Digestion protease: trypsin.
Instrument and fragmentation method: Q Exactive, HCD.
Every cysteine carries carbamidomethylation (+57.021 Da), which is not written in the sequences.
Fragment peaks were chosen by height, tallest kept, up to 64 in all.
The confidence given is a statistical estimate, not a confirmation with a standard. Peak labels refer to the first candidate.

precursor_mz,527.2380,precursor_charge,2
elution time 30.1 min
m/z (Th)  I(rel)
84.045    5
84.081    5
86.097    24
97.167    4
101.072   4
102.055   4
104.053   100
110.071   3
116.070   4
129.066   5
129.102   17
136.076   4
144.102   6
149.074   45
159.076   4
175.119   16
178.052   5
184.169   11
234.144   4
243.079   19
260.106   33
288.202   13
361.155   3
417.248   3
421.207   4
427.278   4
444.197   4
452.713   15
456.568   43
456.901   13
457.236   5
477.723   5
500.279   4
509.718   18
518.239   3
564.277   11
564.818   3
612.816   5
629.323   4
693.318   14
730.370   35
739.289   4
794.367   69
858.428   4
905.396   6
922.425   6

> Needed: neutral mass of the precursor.
Take the m/z, subtract 1.00728, multiply what remains by 2, and you get 1052.461 Da.

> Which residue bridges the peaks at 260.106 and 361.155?
gap=101.049; residue=threonine (T); residue mass=101.048

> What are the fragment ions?
imm E-H2O: 84.045
imm L/I: 86.097
imm Q: 101.072
imm E: 102.055
imm M: 104.053
y1: 175.119
b2-NH3: 243.079
b2: 260.106
y2: 288.202
b3: 361.155
y3: 417.248
y7-H2O^2: 452.713
y4-CH4SO: 500.279
parent-H2O^2: 518.239
y4: 564.277
y5-CH4SO: 629.323
y5: 693.318
y6-CH4SO: 730.370
y6: 794.367
y7-CH4SO: 858.428
y7-NH3: 905.396
y7: 922.425

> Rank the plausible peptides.
1) MQTEM(ox)ELR (99%)

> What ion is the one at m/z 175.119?
The m/z 175.119 peak is y1, meaning the last residue (R), charge 1+.

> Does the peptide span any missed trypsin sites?
Missed cleavages: none.

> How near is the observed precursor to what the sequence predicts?
The m/z calculates to 527.2388, so the error is -1.5 ppm.